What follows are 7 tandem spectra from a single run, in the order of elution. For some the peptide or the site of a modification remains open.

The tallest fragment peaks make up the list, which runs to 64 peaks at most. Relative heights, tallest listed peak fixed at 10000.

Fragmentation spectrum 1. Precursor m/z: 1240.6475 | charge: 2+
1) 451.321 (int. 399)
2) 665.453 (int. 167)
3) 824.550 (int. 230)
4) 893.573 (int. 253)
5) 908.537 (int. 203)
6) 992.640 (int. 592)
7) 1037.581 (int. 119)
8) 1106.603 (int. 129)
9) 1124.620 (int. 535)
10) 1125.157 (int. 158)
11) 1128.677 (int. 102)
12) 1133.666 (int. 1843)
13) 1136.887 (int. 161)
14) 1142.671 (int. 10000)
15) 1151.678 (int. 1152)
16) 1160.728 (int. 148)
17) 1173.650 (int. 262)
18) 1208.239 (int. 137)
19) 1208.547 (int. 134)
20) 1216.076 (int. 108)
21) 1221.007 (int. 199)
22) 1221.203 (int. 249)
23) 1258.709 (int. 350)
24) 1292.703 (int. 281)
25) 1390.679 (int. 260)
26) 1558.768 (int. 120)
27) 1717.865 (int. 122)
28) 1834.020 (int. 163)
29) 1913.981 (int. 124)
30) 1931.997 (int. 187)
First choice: (tmtpro)-SK(tmtpro)S(ph)VS(ph)VSENETIK(tmtpro) 90%; or (tmtpro)-SK(tmtpro)S(ph)VSVS(ph)ENETIK(tmtpro) 5%
The peaks do not settle the modification site.
Modifications: a TMTpro tag on the N-terminus, a TMTpro tag on K2, phosphorylation on S3, phosphorylation on S5 and a TMTpro tag on K13
Share of listed intensity explained: 21%
Peak identities (best match):
992.640	b4-H3PO4
1124.620	y7
451.321	y1
1258.709	b6-H3PO4
1292.703	y9-H3PO4
1390.679	y9
893.573	b3-H3PO4
824.550	b2
908.537	y5
1931.997	b12-H3PO4
665.453	y3
1106.603	y7-H2O
1717.865	b10-H3PO4
1558.768	y11-H3PO4
1037.581	y6

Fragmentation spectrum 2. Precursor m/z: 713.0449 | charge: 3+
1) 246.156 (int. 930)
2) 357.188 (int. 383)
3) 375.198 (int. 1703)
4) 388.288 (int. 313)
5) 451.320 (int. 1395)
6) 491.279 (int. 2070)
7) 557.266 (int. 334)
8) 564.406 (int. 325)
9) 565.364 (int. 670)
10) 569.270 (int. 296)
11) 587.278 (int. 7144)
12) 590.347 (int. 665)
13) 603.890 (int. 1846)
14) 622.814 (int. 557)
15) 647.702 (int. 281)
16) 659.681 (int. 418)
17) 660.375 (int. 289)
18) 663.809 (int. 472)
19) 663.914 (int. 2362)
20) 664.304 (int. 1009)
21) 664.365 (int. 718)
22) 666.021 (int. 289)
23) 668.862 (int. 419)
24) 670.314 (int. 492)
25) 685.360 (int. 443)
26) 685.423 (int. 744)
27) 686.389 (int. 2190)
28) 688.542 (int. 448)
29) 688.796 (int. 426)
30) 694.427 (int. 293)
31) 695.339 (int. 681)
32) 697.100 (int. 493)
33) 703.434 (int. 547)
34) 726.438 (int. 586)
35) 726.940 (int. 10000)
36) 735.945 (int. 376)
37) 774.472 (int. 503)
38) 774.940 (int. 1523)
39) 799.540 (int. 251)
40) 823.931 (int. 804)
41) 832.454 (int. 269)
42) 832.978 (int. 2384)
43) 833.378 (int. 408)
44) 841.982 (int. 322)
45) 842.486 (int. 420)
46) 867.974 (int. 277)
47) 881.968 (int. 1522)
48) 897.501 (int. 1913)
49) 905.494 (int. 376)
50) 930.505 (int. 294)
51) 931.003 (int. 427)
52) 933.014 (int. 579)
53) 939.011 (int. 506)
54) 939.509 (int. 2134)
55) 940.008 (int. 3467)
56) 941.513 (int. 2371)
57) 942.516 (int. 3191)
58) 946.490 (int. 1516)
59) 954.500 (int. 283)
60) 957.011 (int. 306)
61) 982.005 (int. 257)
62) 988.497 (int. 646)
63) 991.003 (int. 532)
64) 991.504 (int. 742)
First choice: (tmtpro)-ADVIAK(tmtpro)YT(ph)PDEAR 99%
Modifications: a TMTpro tag on the N-terminus, a TMTpro tag on K6 and phosphorylation on T8
Share of listed intensity explained: 55%
Peak identities:
726.940	b8-H3PO4^2
587.278	y5
832.978	b10-H3PO4^2
491.279	b2
897.501	b11-H3PO4^2
603.890	b6^2
375.198	y3
774.940	y11-H3PO4^2
881.968	b10^2
946.490	b11^2
246.156	y2
823.931	y11^2
685.423	b7^2
590.347	b3
933.014	b12-H3PO4^2
703.434	b4
774.472	b5
670.314	y6-H3PO4
668.862	y9-H3PO4^2
833.378	y7-H3PO4
357.188	y3-H2O
569.270	y5-H2O
832.454	y12-H3PO4^2
982.005	b12^2

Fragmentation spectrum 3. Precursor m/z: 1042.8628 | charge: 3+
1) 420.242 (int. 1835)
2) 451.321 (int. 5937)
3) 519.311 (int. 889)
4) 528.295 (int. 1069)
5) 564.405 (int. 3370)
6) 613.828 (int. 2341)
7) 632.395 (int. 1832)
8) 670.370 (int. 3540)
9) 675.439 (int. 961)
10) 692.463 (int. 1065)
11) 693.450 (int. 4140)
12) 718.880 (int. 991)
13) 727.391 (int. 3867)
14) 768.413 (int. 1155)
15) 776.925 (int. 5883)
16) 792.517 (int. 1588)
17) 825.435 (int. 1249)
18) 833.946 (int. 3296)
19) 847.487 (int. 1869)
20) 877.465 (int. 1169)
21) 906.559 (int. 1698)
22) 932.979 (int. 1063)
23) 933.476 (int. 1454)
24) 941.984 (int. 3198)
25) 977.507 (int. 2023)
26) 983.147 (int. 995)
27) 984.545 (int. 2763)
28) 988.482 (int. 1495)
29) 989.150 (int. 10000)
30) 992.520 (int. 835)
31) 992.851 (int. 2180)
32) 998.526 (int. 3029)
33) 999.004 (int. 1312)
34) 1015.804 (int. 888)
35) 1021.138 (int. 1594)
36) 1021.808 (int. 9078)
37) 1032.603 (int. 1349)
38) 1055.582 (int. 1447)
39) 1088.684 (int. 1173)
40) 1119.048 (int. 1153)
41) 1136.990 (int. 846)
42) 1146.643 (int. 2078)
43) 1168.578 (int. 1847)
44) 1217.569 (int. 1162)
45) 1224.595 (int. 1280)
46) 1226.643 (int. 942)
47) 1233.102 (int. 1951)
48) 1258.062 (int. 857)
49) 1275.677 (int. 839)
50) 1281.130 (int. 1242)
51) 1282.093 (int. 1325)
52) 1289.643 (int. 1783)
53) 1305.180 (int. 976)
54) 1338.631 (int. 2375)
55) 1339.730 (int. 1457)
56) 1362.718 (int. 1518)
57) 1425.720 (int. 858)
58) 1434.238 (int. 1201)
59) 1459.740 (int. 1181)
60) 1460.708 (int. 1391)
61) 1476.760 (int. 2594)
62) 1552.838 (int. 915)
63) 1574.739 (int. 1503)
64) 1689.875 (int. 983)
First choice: (tmtpro)-DVITNHAGNINVNSENGS(ph)NVEIK(tmtpro) 99%
Modifications: a TMTpro tag on the N-terminus, phosphorylation on S18 and a TMTpro tag on K23
Share of listed intensity explained: 68%
Peak identities:
451.321	y1
776.925	b12^2
693.450	y3
727.391	b11^2
670.370	b10^2
564.405	y2
833.946	b13^2
941.984	b15^2
984.545	b6
1476.760	y11-H3PO4
1338.631	b22^2
613.828	b9^2
1146.643	y8-H3PO4
1233.102	b21-H3PO4^2
847.487	b5
1168.578	b20-H3PO4^2
420.242	b1
632.395	b3
1289.643	b22-H3PO4^2
906.559	y5
792.517	y4
1362.718	y10-H3PO4
1574.739	y11
1339.730	b10
933.476	b15-NH3^2
1055.582	b7
1460.708	y10
1032.603	y7-H3PO4
1282.093	b21^2
999.004	b16^2
825.435	b13-NH3^2
877.465	b14^2
1217.569	b20^2
768.413	b12-NH3^2
1119.048	b19-H3PO4^2
528.295	b7^2
932.979	b15-H2O^2
718.880	b11-NH3^2
1689.875	y13-H3PO4
1305.180	y22-H3PO4^2
675.439	y3-H2O
1226.643	b9
1552.838	b12
519.311	b2
1275.677	y9-H3PO4

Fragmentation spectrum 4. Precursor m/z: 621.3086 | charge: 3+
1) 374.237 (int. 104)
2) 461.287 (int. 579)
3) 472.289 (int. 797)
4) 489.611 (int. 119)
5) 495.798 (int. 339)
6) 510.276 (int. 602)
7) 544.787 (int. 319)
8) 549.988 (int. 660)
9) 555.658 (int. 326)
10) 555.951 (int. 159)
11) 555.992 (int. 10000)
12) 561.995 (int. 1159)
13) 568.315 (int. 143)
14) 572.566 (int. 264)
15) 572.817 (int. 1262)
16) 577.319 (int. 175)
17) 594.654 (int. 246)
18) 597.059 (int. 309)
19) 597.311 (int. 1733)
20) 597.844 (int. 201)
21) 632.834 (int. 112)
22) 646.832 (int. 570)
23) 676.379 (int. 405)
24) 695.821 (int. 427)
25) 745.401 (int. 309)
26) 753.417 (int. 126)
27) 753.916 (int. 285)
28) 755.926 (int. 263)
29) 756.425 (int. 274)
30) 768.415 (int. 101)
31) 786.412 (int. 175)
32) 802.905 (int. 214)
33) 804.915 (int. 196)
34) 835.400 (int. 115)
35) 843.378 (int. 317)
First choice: (tmtpro)-S(ph)K(tmtpro)DS(ph)GFPSIR 90%
Modifications: a TMTpro tag on the N-terminus, phosphorylation on S1, a TMTpro tag on K2 and phosphorylation on S4
Share of listed intensity explained: 19%
Peak identities:
472.289	y4
510.276	b3^2
461.287	b3-H3PO4^2
646.832	b6-H3PO4^2
695.821	b6^2
676.379	y6
544.787	b4-H3PO4^2
843.378	y7
745.401	y7-H3PO4
835.400	b9-H2O^2

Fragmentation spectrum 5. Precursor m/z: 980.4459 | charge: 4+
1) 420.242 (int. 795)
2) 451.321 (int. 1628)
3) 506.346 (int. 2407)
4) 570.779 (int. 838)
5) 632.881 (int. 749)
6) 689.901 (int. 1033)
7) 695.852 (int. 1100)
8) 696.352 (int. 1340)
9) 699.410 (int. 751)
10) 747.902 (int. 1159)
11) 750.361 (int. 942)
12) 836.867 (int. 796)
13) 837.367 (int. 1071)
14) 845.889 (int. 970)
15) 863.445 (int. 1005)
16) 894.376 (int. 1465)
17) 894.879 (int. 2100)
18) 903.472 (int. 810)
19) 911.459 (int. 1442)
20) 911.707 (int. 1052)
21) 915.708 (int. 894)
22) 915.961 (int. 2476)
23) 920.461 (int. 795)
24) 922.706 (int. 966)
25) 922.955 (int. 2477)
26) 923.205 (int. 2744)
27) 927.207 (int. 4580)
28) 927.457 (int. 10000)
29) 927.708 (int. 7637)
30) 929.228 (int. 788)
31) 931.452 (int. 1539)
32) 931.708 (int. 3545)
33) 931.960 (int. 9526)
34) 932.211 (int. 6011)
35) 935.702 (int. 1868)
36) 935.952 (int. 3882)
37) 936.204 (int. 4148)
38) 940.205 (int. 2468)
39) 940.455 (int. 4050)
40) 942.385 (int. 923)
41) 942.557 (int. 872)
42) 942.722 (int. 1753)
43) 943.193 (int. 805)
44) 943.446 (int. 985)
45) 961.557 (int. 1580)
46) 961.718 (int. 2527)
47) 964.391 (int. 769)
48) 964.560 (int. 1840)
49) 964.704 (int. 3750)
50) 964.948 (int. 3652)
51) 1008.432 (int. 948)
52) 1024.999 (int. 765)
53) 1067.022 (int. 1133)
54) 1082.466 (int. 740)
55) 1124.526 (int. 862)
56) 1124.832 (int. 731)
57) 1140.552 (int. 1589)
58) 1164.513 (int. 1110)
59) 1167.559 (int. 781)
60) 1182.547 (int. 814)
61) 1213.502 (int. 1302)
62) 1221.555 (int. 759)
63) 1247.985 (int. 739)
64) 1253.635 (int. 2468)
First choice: (tmtpro)-DESNLNYLHS(ph)DDEVFM(ox)DNSS(ph)DQK(tmtpro)K(tmtpro) 45%; or (tmtpro)-DESNLNYLHS(ph)DDEVFM(ox)DNS(ph)SDQK(tmtpro)K(tmtpro) 40%
The peaks do not settle the modification site.
Peak identities (best match):
1253.635	b8
506.346	y3^2
894.879	b12^2 13C
451.321	y1
1140.552	b7
894.376	b12^2
696.352	b9^2 13C
747.902	y7^2
695.852	b9^2
837.367	b11^2 13C
863.445	b5
1008.432	b14^2
750.361	b4
903.472	y10-H3PO4^2
836.867	b11^2
420.242	b1

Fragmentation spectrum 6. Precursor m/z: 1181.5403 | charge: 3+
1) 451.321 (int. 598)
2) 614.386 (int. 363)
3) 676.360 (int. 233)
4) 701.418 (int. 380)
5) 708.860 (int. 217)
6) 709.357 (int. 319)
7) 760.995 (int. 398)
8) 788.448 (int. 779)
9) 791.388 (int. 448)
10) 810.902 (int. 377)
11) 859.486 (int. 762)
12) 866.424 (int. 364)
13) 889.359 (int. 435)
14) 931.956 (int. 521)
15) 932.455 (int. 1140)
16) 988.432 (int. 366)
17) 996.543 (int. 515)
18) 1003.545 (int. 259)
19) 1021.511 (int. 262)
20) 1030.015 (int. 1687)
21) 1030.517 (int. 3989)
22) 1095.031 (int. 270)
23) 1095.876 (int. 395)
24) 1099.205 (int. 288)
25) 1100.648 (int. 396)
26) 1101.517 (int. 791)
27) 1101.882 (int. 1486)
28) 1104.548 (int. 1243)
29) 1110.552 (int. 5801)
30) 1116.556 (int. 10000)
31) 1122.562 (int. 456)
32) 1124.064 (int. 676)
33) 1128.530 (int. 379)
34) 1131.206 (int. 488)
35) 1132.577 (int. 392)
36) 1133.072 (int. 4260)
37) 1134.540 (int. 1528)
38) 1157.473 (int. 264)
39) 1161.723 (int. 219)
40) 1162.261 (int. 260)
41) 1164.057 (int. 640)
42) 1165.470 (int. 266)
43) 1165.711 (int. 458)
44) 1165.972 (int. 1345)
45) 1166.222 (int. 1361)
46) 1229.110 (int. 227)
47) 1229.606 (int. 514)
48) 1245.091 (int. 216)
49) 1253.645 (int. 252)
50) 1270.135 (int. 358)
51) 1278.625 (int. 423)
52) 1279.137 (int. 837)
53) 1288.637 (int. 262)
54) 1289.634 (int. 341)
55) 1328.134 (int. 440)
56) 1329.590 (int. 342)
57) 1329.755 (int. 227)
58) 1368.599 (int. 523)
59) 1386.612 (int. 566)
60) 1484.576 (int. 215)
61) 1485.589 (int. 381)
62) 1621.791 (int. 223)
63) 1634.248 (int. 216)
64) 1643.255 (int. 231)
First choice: (tmtpro)-SNTS(ph)DVLSS(ph)EPVNQGFYEQHASSYK(tmtpro) 30%; or (tmtpro)-S(ph)NTSDVLSS(ph)EPVNQGFYEQHASSYK(tmtpro) 15%; or (tmtpro)-SNTS(ph)DVLS(ph)SEPVNQGFYEQHASSYK(tmtpro) 15%; or (tmtpro)-SNT(ph)SDVLSS(ph)EPVNQGFYEQHASSYK(tmtpro) 15%
The peaks do not settle the modification site.
Peak identities (best match):
1030.517	y15^2 13C
1030.015	y15^2
932.455	y13^2 13C
1101.517	b7
788.448	y4
859.486	y5
451.321	y1
1386.612	b10-H3PO4
931.956	y13^2
996.543	y6
1229.606	y19-H3PO4^2 13C
791.388	b5-H3PO4
889.359	b5
1485.589	b10 13C
701.418	y3
810.902	y11^2
988.432	b6
866.424	y12-NH3^2
614.386	y2
709.357	y9^2 13C
1021.511	y15-NH3^2
1003.545	b7-H3PO4
1253.645	y8
676.360	b4-H3PO4
1229.110	y19-H3PO4^2
708.860	y9^2
1484.576	b10

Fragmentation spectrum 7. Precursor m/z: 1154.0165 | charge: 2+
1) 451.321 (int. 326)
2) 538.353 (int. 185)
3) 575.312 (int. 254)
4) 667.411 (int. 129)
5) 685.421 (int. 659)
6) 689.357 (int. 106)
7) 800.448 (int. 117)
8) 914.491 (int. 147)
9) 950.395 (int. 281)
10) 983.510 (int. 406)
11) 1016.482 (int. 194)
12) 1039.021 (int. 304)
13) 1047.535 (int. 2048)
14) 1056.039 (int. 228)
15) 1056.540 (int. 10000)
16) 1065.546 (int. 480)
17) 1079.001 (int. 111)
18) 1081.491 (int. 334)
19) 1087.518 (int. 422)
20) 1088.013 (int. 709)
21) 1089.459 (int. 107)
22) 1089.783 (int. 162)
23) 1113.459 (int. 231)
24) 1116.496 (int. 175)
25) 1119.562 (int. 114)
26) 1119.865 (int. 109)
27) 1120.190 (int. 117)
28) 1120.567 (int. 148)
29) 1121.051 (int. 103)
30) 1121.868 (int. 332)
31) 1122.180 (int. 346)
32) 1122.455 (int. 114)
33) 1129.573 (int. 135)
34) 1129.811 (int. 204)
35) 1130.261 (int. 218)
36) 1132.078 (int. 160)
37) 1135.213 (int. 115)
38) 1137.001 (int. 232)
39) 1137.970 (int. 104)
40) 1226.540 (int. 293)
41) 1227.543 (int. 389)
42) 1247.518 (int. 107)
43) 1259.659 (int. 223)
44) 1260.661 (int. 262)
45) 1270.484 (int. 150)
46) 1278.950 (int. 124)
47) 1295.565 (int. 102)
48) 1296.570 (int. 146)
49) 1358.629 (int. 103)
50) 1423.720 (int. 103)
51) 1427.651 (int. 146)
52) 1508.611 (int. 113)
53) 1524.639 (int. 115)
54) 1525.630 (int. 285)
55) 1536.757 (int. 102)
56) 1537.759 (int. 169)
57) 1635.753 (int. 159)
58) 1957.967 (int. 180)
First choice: (tmtpro)-SNS(ph)NYYIS(ph)NDFSK(tmtpro) 50%; or (tmtpro)-S(ph)NSNYYIS(ph)NDFSK(tmtpro) 35%; or (tmtpro)-SNSNY(ph)YIS(ph)NDFSK(tmtpro) 15%
The peaks do not settle the modification site.
Peak identities (best match):
685.421	y3
983.510	y6-H3PO4
1227.543	b7 13C
1081.491	y6
451.321	y1
1226.540	b7
950.395	b5
1260.661	y8-H3PO4 13C
575.312	b3-H3PO4
1113.459	b6
1259.659	y8-H3PO4
538.353	y2
1537.759	y10-H3PO4 13C
914.491	y5
1296.570	b8-H3PO4 13C
667.411	y3-H2O
800.448	y4
1524.639	b10-H3PO4
689.357	b4-H3PO4
1536.757	y10-H3PO4
1295.565	b8-H3PO4

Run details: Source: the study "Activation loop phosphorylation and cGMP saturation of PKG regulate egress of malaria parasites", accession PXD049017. The sample under study is from Plasmodium falciparum 3D7. The study examines how stimulation loop phosphorylation (T695) and cGMP binding regulate the Plasmodium falciparum cGMP-dependent protein kinase PKG during egress. Schizonts from a PKG-GFP control line and rapamycin-treated T695A and T695E mutant lines were synchronised with compound 2, released for 15 minutes, and profiled by TMTpro 18-plex phosphoproteomics. All conditions are mixed in each run. Conditions of this sample: strain: 3D7; material: schizonts; treatment: compound 2 for 2 h then washout for 15 min; extract: phosphopeptides (SMOAC TiO2 and Fe-NTA), high pH reversed-phase fraction; tmt mix: PKG-GFP control, pkg T695A and pkg T695E lines (rapamycin treated), 3 biological x 2 technical replicates; fraction: 4. Proteolytic enzyme: trypsin. Recorded with CID fragmentation (instrument: Orbitrap Eclipse).